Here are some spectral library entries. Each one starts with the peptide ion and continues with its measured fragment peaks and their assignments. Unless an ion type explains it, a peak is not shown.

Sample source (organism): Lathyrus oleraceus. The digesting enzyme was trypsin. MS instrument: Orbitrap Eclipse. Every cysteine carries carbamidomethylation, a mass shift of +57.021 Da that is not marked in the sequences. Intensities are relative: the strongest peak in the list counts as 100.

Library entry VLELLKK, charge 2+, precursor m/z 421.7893
84.044;10 = imm(E-H2O)
84.081;55 = imm(K-NH3)
86.096;100 = imm(L/I)
129.102;84 = y(1)-H2O
130.086;17 = y(1)-NH3
147.113;22 = y(1)
185.165;69 = a(2)
213.160;20 = b(2)
215.139;14 = int(LE-CO)
242.187;20 = int(LK)
243.134;22 = int(LE)
257.197;6 = y(2)-H2O
275.208;29 = y(2)
342.203;6 = b(3)
356.218;18 = int(LEL)
372.256;7 = y(6)²⁺
388.293;13 = y(3)
501.377;20 = y(4)
612.410;13 = y(5)-H2O
630.419;58 = y(5)
743.503;36 = y(6)
P(correct): 98%

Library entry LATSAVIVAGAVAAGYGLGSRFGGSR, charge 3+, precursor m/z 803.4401
120.080;5 = imm(F)
136.075;5 = imm(Y)
157.132;10 = a(2)
175.117;5 = y(1)
185.127;9 = b(2)
355.197;6 = b(4)-H2O
359.191;7 = int(TSAV)
426.234;10 = b(5)-H2O
444.245;7 = b(5)
525.303;11 = b(6)-H2O
543.313;9 = b(6)
642.828;5 = y(13)²⁺
678.344;7 = y(14)²⁺
727.880;8 = y(15)²⁺
763.397;10 = y(16)²⁺
791.909;66 = y(17)²⁺
827.428;62 = y(18)²⁺
876.961;93 = y(19)²⁺
933.504;100 = y(20)²⁺
983.038;62 = y(21)²⁺
1018.555;22 = y(22)²⁺
1062.070;17 = y(23)²⁺
1062.574;26 = y(23)²⁺ iso1
1112.597;25 = y(24)²⁺
1148.105;5 = y(25)²⁺
1196.579;5 = y(12)-NH3
1338.660;6 = y(14)-NH3
P(correct): 99%